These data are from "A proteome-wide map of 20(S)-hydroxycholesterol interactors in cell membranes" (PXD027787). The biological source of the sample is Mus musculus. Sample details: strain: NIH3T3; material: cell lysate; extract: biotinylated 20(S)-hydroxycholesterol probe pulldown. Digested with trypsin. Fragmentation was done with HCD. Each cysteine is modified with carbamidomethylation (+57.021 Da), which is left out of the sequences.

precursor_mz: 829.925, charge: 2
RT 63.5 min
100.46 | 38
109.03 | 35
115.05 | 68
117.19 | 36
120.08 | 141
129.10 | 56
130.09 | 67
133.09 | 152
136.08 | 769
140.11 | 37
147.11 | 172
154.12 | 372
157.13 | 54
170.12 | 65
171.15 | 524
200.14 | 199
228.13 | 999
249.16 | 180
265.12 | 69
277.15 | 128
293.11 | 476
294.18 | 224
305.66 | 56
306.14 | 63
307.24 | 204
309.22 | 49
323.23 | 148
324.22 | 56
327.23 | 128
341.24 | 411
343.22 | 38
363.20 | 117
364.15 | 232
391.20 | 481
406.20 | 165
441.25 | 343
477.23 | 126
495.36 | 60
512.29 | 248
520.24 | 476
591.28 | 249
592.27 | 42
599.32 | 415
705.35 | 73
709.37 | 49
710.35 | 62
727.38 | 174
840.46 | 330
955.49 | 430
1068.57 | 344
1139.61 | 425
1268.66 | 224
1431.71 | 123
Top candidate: (+43.01)-ALYEALDLQSAFFK
ID confidence: 90%
Could also be: -
PTMs: carbamylation on the N-terminus
Elemental formula: C78H115N17O23
Monoisotopic mass: 1657.8352 Da
Bond coverage: 13 of 13
Taxon: Mus musculus
Precursor neutral mass: 1657.835 Da
Residues the ladder does not order: none
Ions assigned:
- b2, 228.13
- imm. Y, 136.08
- b3, 391.20
- int. YE, 293.11
- b4, 520.24
- y8, 955.49
- y10, 1139.61
- y5, 599.32
- y9, 1068.57
- y3, 441.25
- y7, 840.46
- b5, 591.28
- y4, 512.29
- int. YEA, 364.15
- y11, 1268.66
- y2, 294.18
- a2, 200.14
- y6, 727.38
- y1, 147.11
- int. LYE, 406.20
- imm. F, 120.08
- y2-17, 277.15
- int. LYEA, 477.23
- y12, 1431.71
- a3, 363.20
- int. YE-28, 265.12
- b1, 115.05
- y1-17, 130.09
- int. SAF, 306.14
- y6-17, 710.35
- y1-18, 129.10
- y6-18, 709.37